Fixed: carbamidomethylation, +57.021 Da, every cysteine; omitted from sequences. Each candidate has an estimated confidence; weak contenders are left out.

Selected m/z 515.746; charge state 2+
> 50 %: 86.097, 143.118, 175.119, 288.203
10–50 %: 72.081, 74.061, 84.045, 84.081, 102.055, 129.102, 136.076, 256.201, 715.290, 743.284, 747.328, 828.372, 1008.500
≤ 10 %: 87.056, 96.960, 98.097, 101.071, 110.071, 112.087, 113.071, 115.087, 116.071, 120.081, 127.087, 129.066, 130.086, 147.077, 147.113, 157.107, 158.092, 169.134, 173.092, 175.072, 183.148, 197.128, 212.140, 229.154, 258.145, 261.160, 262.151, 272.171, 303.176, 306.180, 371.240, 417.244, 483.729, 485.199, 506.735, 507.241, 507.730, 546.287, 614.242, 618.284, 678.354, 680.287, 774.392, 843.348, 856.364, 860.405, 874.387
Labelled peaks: none made
Suggested sequence: not identified
Precursor neutral mass: 1029.477 Da

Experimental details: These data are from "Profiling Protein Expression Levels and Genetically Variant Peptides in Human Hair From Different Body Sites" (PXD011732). Species of origin: Homo sapiens. Digestion of the proteins employed trypsin. Instrument and fragmentation method: Q Exactive, HCD.